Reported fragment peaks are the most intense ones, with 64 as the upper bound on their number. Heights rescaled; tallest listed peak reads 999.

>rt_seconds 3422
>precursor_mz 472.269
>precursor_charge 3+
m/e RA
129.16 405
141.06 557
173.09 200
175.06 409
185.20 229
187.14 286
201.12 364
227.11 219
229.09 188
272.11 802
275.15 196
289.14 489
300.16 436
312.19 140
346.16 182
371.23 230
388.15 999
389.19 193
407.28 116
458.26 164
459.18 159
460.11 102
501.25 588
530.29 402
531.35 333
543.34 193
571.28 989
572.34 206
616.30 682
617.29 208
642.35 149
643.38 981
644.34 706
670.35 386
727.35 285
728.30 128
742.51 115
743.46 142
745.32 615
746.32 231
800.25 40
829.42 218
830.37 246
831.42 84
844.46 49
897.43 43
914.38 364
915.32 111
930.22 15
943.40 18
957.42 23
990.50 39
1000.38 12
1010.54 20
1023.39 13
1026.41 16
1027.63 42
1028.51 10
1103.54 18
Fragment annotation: y1 at 175.06, y2-NH3 at 272.11, y2 at 289.14, b3 at 371.23, y3 at 388.15, y3+i at 389.19, b4 at 458.26, y4 at 501.25, b5 at 571.28, b5+i at 572.34, y5 at 616.30, y5+i at 617.29, b6 at 670.35, y6-H2O at 727.35, y6-H2O+i at 728.30, y6 at 745.32, y6+i at 746.32, y7 at 844.46, b8-NH3 at 897.43, b8 at 914.38, b8+i at 915.32, y8 at 957.42, b9 at 1027.63, b9+i at 1028.51
Call: KLESLVEDLVNR, 99%
Mods: none
Elemental formula: C61H107N17O21
Intensity explained: 52%
Backbone bonds with an ion: 9 of 11
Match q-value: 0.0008
Neutral mass: 1413.785 Da
Specificity: one end was not made by the enzyme

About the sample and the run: The proteins were cleaved with trypsin. Fragmentation: HCD; instrument: Orbitrap Fusion. MS2 resolution: low (0.5 m/z tolerance).